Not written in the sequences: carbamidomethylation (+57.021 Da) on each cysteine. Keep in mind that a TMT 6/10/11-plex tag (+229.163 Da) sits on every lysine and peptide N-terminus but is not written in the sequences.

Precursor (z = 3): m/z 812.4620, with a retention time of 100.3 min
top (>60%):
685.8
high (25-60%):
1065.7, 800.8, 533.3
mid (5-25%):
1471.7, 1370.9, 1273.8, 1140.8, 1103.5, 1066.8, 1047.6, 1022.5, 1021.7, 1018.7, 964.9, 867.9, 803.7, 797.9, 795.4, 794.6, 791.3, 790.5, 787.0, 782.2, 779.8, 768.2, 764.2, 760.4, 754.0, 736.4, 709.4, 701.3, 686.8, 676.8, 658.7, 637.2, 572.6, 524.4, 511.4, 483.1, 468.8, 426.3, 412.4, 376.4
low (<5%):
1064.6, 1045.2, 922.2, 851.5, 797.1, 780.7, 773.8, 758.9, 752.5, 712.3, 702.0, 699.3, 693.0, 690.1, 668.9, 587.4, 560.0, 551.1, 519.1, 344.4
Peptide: KTYITPPGTGFLPQETAR [near certain, 99%]
PTMs: only the fixed ones
Theoretical neutral mass: 2434.3626 Da
Bond coverage: 7 of 17
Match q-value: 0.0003
Protein's organism: Paratrimastix pyriformis
Observed mass: 2434.364 Da
Stretches of unproven order: K1-Y3, P7-T9, G10-L12, P13-E15, T16-R18
Fragment matches: 426.3 is b3^2, 483.1 is b4^2, 533.3 is b5^2, 685.8 is y13^2, 701.3 is y6 or b9-17^2, 709.4 is b9^2, 851.5 is b3, 867.9 is b12^2, 964.9 is b4, 1018.7 is y9, 1045.2 is b15^2, 1065.7 is b5, 1066.8 is b5 isotope, 1273.8 is y12, 1370.9 is y13, 1471.7 is y14

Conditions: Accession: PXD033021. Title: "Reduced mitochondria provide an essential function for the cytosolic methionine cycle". The sample was sourced from Paratrimastix pyriformis. Sample details: material: cells; tmt channels: differential centrifugation subcellular fractions (LOPIT). Digest: trypsin. For these measurements the instrument was Orbitrap Fusion and fragmentation was done by CID. The fragment scans are low resolution (about ±0.5 m/z).